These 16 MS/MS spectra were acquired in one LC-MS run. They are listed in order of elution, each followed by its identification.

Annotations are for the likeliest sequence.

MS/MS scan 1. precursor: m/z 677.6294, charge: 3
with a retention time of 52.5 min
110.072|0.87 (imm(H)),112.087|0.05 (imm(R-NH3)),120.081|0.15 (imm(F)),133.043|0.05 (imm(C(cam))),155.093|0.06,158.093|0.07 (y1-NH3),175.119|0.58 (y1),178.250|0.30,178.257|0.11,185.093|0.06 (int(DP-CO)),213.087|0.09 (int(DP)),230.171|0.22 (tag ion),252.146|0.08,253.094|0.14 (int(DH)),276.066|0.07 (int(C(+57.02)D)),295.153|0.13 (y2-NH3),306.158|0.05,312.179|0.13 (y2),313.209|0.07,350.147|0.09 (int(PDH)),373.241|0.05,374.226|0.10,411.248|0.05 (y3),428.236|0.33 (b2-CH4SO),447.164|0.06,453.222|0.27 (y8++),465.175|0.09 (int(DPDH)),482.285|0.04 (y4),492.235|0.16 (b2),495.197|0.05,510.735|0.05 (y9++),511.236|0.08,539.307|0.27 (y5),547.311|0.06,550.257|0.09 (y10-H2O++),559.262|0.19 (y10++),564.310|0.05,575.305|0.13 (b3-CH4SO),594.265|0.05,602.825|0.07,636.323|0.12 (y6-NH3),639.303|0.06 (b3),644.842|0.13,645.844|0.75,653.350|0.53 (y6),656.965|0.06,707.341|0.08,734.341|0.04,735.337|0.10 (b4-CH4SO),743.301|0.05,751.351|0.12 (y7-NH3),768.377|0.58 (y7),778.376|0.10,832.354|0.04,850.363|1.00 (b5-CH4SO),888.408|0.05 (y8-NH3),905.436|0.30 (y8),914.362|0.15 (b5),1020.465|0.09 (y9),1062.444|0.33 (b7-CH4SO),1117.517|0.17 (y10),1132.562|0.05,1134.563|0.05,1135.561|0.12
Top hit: (+229.16)-M(+15.99)DFC(+57.02)DPDHDNGAVHR
Estimated confidence: 0.99
Other contenders: none
Chemical formula: C80[13C]4H124N25[15N]O29S2; Calculated monoisotopic mass: 2029.8573 Da; Error: +4.4 ppm; Bond coverage: 12 of 14; Organism: Desulfitobacterium hafniense; Observed mass: 2029.866 Da

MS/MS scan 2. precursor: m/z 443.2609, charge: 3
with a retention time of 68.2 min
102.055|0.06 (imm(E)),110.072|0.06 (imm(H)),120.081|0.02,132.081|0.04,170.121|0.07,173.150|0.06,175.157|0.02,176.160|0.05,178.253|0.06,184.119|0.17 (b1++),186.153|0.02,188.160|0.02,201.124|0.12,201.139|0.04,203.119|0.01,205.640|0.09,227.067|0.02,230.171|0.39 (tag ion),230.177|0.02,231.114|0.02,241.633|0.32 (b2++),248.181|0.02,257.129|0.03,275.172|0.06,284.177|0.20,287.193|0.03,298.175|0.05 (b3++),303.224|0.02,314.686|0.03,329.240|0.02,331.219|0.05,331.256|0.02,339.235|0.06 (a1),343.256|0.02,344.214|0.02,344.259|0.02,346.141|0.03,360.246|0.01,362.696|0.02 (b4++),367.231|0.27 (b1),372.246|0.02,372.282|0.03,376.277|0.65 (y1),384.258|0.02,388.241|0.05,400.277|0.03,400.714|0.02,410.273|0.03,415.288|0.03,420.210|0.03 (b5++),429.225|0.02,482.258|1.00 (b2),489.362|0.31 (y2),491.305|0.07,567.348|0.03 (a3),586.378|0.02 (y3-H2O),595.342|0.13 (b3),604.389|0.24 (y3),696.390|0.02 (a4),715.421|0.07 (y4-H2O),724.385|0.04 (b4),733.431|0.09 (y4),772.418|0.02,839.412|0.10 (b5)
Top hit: (+229.16)-HDLEDLK(+229.16)
Estimated confidence: 0.99
Other contenders: none
Chemical formula: C53[13C]8H100N12[15N]2O18; Calculated monoisotopic mass: 1326.7549 Da; Error: +4.5 ppm; Bond coverage: 6 of 6; Organism: Desulfitobacterium hafniense; Observed mass: 1326.761 Da

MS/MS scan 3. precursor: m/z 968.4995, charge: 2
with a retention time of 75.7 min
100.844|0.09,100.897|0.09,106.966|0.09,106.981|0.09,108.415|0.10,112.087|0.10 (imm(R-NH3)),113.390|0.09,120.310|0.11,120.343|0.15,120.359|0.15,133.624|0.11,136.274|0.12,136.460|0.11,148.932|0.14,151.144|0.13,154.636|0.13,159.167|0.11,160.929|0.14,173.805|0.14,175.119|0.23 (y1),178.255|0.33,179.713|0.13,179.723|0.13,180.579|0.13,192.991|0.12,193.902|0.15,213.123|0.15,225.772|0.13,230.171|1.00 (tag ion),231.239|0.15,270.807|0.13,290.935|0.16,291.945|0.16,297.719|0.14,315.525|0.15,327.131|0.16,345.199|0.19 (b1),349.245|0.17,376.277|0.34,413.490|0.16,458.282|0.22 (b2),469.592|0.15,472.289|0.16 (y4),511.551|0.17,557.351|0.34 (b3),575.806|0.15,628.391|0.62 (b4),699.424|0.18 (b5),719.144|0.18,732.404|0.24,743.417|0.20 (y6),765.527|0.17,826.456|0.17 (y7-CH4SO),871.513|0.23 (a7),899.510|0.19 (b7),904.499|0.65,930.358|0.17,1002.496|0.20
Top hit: (+229.16)-DLVAAAEM(+15.99)M(+15.99)DRPSLR
Estimated confidence: 0.99
Other contenders: none
Chemical formula: C77[13C]4H139N22[15N]O27S2; Calculated monoisotopic mass: 1934.9757 Da; Error: +4.5 ppm; Bond coverage: 9 of 14; Organism: Desulfitobacterium hafniense; Observed mass: 1934.984 Da

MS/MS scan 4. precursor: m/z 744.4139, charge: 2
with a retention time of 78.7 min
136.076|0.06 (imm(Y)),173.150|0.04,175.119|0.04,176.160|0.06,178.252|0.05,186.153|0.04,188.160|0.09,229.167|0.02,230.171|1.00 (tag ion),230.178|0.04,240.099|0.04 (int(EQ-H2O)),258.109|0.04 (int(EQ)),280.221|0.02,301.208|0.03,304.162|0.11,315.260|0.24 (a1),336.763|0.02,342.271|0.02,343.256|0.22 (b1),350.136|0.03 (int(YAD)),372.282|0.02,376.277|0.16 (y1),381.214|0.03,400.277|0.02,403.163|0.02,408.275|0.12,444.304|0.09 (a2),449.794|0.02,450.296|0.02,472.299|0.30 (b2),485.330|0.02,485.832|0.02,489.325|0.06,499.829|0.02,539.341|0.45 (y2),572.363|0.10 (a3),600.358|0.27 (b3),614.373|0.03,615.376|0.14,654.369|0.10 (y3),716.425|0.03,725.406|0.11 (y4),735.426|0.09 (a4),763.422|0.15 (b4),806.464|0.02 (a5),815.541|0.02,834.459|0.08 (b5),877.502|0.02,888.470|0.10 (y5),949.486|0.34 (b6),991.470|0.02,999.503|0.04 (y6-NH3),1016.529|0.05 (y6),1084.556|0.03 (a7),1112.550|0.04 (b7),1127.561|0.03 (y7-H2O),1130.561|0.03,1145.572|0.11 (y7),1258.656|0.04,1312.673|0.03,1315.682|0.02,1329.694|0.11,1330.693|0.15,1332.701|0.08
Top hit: (+229.16)-IEQYADYK(+229.16)
Estimated confidence: 0.99
Other contenders: none
Chemical formula: C63[13C]8H108N12[15N]2O20; Calculated monoisotopic mass: 1486.8073 Da; Error: +4.0 ppm; Bond coverage: 7 of 7; Organism: Desulfitobacterium hafniense; Observed mass: 1486.813 Da

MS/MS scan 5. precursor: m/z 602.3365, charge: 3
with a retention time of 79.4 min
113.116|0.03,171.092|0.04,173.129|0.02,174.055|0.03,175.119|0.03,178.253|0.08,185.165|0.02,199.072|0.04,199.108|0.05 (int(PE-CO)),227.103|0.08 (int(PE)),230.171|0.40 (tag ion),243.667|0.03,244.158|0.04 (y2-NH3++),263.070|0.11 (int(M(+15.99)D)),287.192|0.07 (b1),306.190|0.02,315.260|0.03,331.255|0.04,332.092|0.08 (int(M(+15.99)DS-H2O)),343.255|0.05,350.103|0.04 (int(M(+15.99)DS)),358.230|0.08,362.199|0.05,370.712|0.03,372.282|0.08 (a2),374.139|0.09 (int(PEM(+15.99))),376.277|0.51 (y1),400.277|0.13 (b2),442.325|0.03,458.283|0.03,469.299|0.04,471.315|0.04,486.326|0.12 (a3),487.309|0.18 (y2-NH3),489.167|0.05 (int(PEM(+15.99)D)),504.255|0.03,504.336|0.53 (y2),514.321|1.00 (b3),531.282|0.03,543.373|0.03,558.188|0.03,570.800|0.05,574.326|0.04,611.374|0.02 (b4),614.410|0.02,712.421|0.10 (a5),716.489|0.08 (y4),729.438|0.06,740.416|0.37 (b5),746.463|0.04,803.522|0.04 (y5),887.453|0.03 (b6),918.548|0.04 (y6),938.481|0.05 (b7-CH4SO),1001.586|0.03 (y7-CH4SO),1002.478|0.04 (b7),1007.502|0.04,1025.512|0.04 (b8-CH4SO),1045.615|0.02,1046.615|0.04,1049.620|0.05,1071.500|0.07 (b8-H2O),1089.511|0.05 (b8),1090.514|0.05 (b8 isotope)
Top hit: (+229.16)-GINPEM(+15.99)DSLVQK(+229.16)
Estimated confidence: 0.99
Other contenders: none
Chemical formula: C72[13C]8H135N17[15N]2O25S; Calculated monoisotopic mass: 1803.9806 Da; Error: +3.9 ppm; Bond coverage: 10 of 11; Organism: Desulfitobacterium hafniense; Observed mass: 1803.988 Da

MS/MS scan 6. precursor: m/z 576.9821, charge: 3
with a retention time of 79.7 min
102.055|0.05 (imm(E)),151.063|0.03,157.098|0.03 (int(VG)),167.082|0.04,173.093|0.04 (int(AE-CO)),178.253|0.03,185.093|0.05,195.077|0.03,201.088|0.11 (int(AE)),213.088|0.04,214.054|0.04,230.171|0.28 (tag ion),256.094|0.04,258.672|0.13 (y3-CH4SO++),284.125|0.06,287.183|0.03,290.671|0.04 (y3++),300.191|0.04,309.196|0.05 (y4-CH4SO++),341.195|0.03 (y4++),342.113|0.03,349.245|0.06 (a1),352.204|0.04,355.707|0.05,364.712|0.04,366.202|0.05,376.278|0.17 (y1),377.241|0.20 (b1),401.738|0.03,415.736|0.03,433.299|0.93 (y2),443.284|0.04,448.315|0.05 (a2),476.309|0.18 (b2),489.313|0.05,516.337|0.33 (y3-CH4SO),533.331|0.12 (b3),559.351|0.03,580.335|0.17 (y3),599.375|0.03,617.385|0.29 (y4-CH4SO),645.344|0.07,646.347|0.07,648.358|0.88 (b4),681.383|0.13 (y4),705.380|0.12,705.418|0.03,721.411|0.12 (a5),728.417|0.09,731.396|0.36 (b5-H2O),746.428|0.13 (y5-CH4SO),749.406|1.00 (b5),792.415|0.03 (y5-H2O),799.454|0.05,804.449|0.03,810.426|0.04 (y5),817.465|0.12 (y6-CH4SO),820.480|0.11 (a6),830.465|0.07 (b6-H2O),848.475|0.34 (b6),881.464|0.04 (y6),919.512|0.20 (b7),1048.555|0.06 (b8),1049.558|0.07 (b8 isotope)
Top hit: (+229.16)-FVGDTVAETM(+15.99)GK(+229.16)
Estimated confidence: 0.99
Other contenders: none
Chemical formula: C70[13C]8H127N15[15N]2O24S; Calculated monoisotopic mass: 1727.9170 Da; Error: +4.3 ppm; Bond coverage: 11 of 11; Organism: Desulfitobacterium hafniense; Observed mass: 1727.924 Da

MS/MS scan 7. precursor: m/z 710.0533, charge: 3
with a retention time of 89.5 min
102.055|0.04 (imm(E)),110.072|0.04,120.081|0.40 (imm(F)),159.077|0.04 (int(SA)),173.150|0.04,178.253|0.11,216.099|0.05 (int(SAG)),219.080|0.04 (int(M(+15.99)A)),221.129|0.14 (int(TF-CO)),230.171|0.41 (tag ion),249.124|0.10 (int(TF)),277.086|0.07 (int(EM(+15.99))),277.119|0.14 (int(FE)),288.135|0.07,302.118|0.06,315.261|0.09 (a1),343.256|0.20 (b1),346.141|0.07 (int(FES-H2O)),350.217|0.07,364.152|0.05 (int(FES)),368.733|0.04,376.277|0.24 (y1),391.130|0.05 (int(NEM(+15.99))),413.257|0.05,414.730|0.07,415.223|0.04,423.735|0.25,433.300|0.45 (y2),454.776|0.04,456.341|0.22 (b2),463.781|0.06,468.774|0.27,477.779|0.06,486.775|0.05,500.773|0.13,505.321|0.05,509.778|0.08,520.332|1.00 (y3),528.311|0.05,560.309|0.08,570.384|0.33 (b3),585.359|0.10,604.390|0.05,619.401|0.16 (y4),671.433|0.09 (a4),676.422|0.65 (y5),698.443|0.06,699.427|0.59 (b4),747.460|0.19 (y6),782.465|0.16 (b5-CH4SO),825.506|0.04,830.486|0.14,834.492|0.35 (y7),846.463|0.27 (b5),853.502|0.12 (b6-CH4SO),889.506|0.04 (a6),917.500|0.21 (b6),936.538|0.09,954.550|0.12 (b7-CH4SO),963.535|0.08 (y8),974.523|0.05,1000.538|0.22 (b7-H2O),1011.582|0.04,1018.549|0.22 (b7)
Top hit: (+229.16)-ILNEM(+15.99)ATFESAGVSGK(+229.16)
Estimated confidence: 0.99
Other contenders: none
Chemical formula: C87[13C]8H156N20[15N]2O30S; Calculated monoisotopic mass: 2127.1288 Da; Error: +4.4 ppm; Bond coverage: 15 of 15; Organism: Desulfitobacterium hafniense; Observed mass: 2127.138 Da

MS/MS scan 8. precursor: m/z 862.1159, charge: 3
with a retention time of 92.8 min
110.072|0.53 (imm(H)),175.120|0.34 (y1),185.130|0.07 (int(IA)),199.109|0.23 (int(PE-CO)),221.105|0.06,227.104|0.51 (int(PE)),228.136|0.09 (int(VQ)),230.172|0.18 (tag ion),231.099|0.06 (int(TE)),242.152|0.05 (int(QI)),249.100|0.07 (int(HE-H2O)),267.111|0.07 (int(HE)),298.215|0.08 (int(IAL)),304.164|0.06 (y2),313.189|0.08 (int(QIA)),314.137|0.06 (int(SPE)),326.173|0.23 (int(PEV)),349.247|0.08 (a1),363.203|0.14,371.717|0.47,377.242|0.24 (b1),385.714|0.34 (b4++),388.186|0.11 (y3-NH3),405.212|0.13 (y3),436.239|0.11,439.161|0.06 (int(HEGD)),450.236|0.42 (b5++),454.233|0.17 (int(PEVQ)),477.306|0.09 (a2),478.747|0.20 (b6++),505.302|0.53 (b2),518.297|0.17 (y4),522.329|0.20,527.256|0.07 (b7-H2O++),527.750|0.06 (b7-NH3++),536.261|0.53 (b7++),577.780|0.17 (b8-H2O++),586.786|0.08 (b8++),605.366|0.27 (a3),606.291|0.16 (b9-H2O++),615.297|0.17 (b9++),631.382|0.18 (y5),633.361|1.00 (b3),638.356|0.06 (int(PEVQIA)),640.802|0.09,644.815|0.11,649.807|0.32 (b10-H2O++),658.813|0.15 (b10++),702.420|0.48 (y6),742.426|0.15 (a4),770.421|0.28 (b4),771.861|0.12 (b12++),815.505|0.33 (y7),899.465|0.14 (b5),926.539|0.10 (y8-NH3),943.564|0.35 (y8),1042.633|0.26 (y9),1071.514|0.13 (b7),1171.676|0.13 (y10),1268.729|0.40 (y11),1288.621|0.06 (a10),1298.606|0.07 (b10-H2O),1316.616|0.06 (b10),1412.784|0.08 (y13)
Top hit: (+229.16)-FQQHEGDTGSPEVQIALLTER
Estimated confidence: 0.99
Other contenders: none
Chemical formula: C109[13C]4H179N30[15N]O38; Calculated monoisotopic mass: 2583.3132 Da; Error: +4.9 ppm; Bond coverage: 20 of 20; Organism: Desulfitobacterium hafniense; Observed mass: 2583.326 Da

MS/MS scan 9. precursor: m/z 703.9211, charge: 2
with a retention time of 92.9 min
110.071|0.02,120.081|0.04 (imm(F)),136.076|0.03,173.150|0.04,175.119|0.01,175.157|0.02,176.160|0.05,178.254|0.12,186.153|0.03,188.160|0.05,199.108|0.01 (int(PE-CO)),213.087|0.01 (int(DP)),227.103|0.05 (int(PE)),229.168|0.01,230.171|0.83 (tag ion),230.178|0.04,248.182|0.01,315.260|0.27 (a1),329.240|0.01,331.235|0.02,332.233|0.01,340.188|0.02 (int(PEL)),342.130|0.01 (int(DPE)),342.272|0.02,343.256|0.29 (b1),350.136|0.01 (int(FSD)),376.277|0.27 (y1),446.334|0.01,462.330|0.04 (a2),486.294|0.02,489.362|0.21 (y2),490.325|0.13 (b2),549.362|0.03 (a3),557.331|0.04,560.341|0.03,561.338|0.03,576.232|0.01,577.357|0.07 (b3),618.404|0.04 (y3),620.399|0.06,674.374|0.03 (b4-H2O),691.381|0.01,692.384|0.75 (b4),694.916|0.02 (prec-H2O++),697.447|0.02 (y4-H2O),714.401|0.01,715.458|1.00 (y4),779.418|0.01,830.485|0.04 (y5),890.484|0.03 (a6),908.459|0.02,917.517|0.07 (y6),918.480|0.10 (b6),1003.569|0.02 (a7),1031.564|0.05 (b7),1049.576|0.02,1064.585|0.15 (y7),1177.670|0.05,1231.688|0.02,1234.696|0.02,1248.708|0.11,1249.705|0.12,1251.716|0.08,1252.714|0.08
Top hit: (+229.16)-IFSDPELK(+229.16)
Estimated confidence: 0.99
Other contenders: none
Chemical formula: C60[13C]8H109N11[15N]2O18; Calculated monoisotopic mass: 1405.8223 Da; Error: +3.8 ppm; Bond coverage: 7 of 7; Organism: Desulfitobacterium hafniense; Observed mass: 1405.828 Da

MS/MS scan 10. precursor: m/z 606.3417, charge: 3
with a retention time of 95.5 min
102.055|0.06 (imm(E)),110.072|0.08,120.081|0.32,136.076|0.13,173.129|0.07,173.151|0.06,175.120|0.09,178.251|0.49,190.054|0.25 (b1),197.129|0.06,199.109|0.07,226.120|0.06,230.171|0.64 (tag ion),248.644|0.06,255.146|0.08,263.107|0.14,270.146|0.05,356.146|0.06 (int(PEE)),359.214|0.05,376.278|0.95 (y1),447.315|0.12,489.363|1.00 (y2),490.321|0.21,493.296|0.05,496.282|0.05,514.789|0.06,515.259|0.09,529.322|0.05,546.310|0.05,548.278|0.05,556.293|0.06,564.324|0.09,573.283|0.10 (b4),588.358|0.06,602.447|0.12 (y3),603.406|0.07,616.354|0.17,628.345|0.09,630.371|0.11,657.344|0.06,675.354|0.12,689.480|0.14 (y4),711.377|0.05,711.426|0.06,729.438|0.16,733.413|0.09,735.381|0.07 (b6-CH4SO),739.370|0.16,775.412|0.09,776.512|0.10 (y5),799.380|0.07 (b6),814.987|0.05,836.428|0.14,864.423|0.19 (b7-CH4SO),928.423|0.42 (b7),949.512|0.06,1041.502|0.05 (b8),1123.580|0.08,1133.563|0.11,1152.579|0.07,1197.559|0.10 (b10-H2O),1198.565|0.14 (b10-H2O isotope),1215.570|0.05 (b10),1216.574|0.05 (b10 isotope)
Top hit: (+42.01)-M(+15.99)NLRPEEISSIIK(+229.16)
Estimated confidence: 0.99
Other contenders: none
Chemical formula: C76[13C]4H138N19[15N]O25S; Calculated monoisotopic mass: 1815.9967 Da; Error: +3.6 ppm; Bond coverage: 9 of 12; Organism: Desulfitobacterium hafniense; Observed mass: 1816.003 Da

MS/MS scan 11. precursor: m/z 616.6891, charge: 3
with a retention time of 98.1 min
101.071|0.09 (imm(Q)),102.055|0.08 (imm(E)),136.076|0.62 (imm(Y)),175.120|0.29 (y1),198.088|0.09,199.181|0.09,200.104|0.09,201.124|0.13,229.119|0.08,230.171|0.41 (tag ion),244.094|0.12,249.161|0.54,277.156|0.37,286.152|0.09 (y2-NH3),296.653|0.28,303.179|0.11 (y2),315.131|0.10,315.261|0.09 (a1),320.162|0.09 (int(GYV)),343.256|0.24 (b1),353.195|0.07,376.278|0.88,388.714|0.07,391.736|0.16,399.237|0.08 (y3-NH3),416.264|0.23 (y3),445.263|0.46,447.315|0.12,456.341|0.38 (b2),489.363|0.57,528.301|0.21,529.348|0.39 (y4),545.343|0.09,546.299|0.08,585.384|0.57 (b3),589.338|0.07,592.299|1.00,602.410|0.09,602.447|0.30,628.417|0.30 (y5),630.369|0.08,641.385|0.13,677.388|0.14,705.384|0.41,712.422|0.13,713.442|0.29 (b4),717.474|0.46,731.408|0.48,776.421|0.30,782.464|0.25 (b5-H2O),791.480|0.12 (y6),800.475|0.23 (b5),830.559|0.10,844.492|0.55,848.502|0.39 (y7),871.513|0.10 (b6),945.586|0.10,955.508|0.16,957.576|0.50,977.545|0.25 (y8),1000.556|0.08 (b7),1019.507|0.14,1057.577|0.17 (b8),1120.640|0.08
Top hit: (+229.16)-ILEQSAEGYVILQR
Estimated confidence: 0.99
Other contenders: none
Chemical formula: C80[13C]4H139N20[15N]O25; Calculated monoisotopic mass: 1847.0356 Da; Error: +5.4 ppm; Bond coverage: 13 of 13; Organism: Desulfitobacterium hafniense; Observed mass: 1847.045 Da

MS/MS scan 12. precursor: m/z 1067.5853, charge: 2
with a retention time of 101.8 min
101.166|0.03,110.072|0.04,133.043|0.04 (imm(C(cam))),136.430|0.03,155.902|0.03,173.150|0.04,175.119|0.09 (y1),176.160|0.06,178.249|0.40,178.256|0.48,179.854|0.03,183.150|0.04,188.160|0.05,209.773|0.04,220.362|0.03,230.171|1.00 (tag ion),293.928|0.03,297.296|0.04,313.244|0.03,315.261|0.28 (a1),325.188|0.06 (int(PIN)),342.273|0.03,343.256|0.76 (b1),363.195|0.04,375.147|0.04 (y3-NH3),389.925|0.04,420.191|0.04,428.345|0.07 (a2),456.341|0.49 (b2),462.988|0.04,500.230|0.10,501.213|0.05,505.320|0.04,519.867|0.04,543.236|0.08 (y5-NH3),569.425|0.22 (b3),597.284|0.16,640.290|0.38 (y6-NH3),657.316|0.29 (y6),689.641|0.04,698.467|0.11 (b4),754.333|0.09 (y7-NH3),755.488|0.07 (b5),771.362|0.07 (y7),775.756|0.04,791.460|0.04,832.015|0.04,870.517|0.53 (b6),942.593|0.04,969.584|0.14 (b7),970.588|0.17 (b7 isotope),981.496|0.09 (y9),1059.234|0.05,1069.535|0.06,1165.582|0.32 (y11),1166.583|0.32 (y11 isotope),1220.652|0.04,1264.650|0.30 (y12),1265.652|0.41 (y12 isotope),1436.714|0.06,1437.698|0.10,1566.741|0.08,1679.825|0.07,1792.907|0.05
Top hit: (+229.16)-IILEGDVPSPINPPAGC(+57.02)R
Estimated confidence: 0.99
Other contenders: none
Chemical formula: C91[13C]4H157N24[15N]O28S; Calculated monoisotopic mass: 2133.1455 Da; Error: +4.9 ppm; Bond coverage: 11 of 17; Organism: Desulfitobacterium hafniense; Observed mass: 2133.156 Da

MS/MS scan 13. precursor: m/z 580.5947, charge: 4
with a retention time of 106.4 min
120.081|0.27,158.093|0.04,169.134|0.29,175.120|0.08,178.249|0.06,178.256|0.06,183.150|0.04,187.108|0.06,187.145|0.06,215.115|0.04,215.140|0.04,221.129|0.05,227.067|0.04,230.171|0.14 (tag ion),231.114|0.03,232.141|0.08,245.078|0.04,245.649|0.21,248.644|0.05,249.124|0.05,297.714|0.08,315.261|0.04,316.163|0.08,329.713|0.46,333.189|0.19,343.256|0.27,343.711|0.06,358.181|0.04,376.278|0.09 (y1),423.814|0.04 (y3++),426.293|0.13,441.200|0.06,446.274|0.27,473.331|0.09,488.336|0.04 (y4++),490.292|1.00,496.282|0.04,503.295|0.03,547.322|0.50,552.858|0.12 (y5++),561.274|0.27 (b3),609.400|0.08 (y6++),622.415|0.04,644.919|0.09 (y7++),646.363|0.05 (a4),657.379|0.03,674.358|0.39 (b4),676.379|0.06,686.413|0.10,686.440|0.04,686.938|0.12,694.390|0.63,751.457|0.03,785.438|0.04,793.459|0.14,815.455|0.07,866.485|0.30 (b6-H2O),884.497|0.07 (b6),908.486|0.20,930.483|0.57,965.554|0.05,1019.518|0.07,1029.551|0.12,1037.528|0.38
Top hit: (+229.16)-DSELPIM(+15.99)AIEELK(+229.16)K(+229.16)
Estimated confidence: 0.99
Other contenders: none
Chemical formula: C95[13C]12H182N19[15N]3O31S; Calculated monoisotopic mass: 2318.3376 Da; Error: +5.2 ppm; Bond coverage: 9 of 13; Organism: Desulfitobacterium hafniense; Observed mass: 2318.350 Da

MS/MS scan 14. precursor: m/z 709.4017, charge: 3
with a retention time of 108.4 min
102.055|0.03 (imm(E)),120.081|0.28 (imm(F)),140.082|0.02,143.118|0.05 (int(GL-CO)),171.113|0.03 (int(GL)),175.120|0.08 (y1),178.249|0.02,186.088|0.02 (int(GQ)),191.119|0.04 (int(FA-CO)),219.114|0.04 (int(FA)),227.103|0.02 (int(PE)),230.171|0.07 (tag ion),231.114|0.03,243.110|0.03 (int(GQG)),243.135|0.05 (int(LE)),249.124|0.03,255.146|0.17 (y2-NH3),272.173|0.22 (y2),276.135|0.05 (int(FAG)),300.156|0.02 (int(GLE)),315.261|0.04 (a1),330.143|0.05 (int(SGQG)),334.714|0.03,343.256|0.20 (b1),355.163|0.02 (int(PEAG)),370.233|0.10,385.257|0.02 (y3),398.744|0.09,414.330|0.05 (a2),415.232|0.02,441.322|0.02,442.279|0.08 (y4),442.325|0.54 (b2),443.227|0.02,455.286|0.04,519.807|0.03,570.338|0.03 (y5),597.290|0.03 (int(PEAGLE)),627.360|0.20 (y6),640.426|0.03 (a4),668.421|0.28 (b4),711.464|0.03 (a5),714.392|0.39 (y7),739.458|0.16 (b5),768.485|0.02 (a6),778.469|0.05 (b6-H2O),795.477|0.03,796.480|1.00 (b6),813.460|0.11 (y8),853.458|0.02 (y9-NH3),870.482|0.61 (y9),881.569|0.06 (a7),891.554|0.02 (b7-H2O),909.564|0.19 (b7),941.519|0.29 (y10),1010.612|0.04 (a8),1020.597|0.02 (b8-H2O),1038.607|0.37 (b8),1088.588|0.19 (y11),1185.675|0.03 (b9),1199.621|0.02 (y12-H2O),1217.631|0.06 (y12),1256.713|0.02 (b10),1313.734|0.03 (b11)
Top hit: (+229.16)-LVPEAGLEFAGVSGQGLPR
Estimated confidence: 0.99
Other contenders: none
Chemical formula: C93[13C]4H157N24[15N]O28; Calculated monoisotopic mass: 2125.1734 Da; Error: +4.6 ppm; Bond coverage: 17 of 18; Organism: Desulfitobacterium hafniense; Observed mass: 2125.183 Da

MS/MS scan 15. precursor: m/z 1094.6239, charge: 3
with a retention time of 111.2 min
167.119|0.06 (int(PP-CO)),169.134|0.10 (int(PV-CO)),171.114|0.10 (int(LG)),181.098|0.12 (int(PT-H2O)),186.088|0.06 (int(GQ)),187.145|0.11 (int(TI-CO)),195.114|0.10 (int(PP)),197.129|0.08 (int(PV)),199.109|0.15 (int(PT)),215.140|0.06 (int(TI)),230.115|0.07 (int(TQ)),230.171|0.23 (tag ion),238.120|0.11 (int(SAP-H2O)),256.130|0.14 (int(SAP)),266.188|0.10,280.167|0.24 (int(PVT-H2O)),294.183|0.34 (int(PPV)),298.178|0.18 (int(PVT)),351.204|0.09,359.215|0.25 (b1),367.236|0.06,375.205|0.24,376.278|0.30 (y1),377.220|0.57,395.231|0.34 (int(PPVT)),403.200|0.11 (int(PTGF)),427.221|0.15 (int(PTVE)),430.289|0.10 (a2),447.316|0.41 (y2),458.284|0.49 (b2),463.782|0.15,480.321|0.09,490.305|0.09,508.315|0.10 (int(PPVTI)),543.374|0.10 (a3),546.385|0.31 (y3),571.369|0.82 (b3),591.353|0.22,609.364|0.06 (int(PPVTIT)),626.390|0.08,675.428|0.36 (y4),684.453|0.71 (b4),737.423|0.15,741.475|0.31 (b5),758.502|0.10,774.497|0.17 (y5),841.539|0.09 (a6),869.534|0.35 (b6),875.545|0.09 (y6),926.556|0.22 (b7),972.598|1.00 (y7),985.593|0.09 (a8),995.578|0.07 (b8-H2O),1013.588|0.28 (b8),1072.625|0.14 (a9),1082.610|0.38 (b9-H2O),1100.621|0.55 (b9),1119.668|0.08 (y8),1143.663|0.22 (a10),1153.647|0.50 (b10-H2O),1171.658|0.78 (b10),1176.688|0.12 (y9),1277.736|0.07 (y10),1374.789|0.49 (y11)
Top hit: (+229.16)-EVILGQGSSAPPVTITQPTGFPTVEVAK(+229.16)
Estimated confidence: 0.99
Other contenders: none
Chemical formula: C143[13C]8H247N33[15N]2O45; Calculated monoisotopic mass: 3280.8324 Da; Error: +5.3 ppm; Bond coverage: 21 of 27; Organism: Desulfitobacterium hafniense; Observed mass: 3280.850 Da

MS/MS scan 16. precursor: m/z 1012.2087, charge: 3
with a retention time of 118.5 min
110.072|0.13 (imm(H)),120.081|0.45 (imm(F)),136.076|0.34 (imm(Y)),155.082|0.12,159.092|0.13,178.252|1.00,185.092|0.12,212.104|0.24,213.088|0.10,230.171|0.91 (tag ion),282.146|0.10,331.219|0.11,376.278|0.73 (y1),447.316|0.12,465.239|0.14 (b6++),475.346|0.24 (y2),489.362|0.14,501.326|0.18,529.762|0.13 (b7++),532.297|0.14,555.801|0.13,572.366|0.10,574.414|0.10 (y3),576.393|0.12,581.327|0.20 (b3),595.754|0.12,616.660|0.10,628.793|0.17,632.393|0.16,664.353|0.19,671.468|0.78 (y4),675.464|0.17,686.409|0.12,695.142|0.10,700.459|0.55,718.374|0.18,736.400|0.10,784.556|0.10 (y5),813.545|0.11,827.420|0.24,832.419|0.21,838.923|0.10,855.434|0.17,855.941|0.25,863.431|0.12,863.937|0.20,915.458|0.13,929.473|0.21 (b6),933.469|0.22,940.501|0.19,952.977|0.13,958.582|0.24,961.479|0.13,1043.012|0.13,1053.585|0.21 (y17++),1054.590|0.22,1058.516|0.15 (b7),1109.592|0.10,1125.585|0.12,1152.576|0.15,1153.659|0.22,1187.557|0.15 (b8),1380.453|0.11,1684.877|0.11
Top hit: (+229.16)-HDVYNAEEC(+57.02)FLTGTAAELIPVVK(+229.16)
Estimated confidence: 0.90
Other contenders: none
Chemical formula: C131[13C]8H218N30[15N]2O41S; Calculated monoisotopic mass: 3033.5887 Da; Error: +5.1 ppm; Bond coverage: 9 of 22; Organism: Desulfitobacterium hafniense; Observed mass: 3033.604 Da

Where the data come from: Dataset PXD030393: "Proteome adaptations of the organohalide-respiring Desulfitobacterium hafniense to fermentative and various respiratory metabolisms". Sample organism: Desulfitobacterium hafniense DCB-2. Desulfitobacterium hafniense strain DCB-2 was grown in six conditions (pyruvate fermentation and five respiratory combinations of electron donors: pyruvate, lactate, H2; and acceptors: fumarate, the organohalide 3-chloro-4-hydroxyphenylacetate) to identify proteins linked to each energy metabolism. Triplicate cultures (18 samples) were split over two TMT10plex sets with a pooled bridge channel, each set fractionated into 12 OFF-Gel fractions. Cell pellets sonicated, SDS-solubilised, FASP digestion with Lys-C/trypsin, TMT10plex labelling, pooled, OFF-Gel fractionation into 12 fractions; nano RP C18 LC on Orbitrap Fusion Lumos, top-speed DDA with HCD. Recorded for this sample: strain: DCB-2; material: cells; extract: OFF-Gel peptide fraction; fraction: 02. The sample was digested using trypsin. Mass spectrometer: Orbitrap Fusion Lumos. Fragmentation method: HCD.